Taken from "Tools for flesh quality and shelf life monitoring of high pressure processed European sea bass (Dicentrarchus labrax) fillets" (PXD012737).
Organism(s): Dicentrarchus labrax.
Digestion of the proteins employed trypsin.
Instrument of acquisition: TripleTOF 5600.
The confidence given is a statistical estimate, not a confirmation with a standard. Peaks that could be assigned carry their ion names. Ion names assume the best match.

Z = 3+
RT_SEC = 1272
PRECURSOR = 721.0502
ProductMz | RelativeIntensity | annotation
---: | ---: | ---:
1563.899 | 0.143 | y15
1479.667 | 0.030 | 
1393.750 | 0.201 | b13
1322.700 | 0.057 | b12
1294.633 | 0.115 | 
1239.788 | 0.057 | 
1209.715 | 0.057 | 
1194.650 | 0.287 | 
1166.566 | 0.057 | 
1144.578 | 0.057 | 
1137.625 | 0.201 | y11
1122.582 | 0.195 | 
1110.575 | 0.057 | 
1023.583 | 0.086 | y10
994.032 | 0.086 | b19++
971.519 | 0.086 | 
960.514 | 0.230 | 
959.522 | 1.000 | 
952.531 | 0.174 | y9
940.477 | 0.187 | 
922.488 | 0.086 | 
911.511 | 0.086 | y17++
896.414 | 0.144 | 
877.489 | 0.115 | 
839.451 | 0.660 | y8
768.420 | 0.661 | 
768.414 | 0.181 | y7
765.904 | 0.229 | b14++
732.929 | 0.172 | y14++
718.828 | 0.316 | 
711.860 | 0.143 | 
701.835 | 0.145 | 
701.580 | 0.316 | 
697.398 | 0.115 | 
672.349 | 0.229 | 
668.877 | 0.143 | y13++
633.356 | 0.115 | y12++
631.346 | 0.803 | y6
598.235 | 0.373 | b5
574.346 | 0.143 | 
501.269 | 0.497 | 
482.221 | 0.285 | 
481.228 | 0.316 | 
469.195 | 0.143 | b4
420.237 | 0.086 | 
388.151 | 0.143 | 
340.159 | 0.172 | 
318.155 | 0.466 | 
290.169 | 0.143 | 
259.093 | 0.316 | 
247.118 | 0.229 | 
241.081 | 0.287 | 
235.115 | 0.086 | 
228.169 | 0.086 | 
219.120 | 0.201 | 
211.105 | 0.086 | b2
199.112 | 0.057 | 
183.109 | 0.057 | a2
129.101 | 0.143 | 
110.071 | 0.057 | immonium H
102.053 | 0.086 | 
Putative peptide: [Gln->pyro-Glu]-QVEEEVKAKNALAHGLQSAR (99%)
Mods: cyclisation to pyroglutamate on the N-terminus
Formula: C92H153N29O31
Calculated mass: 2160.1287 Da
Error: +0.0 ppm
Intensity explained: 32%
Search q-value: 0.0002
Neutral mass: 2160.129 Da
Order not fixed by the main ion series: Q1-V2, G15-A19